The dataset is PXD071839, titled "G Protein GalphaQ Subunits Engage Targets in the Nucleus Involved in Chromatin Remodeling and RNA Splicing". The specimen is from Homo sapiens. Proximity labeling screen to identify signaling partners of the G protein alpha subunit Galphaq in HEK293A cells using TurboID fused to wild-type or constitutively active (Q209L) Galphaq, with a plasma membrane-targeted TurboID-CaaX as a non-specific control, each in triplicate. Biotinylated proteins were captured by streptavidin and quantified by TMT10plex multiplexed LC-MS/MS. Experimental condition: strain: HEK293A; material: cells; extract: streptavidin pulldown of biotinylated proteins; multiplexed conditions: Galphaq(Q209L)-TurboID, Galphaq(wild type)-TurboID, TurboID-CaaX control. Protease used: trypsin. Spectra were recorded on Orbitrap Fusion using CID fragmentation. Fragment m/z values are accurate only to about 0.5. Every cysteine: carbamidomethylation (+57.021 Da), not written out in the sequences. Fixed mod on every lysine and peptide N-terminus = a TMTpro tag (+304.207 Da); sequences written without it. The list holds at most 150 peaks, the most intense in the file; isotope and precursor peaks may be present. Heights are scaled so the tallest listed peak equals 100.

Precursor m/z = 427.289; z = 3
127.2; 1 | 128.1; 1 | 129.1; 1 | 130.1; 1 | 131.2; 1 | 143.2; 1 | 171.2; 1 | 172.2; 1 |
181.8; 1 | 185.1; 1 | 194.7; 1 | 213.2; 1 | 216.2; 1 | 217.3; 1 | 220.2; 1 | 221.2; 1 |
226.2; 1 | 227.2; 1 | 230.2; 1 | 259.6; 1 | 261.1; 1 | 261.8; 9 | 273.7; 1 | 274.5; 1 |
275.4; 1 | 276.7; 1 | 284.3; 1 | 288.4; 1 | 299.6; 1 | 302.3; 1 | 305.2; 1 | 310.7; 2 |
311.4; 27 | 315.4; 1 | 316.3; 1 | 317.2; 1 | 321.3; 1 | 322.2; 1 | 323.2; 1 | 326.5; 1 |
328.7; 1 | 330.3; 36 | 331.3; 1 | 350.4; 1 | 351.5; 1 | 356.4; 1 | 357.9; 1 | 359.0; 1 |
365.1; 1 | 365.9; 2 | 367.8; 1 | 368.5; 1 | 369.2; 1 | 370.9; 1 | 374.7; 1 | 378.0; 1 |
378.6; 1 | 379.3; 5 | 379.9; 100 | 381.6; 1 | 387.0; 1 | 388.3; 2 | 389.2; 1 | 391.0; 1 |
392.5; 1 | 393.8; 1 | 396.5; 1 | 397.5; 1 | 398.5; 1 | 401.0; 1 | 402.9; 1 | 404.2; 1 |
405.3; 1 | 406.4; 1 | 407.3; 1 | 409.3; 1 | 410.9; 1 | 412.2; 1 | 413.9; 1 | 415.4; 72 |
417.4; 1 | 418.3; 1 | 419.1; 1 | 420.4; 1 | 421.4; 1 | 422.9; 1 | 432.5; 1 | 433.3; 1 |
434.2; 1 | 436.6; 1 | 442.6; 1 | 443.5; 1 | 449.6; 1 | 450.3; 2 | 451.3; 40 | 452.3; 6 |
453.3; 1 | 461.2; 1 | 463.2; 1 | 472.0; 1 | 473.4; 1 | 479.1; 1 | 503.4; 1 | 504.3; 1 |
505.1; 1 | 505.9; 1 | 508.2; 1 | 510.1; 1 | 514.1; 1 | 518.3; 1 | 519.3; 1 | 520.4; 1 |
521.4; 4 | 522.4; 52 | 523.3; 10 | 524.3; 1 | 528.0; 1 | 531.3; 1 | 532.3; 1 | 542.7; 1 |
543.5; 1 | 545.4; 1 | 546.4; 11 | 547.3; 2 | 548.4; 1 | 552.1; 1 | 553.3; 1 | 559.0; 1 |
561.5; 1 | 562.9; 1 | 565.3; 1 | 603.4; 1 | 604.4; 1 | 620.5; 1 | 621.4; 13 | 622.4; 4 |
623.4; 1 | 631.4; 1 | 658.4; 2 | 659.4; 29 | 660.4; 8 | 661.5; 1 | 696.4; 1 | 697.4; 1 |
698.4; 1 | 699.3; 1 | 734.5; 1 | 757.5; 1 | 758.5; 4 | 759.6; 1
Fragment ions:
451.3 → y1+
621.4 → y3+
311.4 → y3++
546.4 → b3+
659.4 → b4+
330.3 → b4++
415.4 → b6++
452.3 → y1+ 13C
547.3 → b3+ 13C
622.4 → y3+ 13C
660.4 → b4+ 13C
Peptide: AGLLLGK (30%) or AGILIGK (30%) or AGLIIGK (30%) or ILGAVAK (5%)
Neutral mass: 1278.845 Da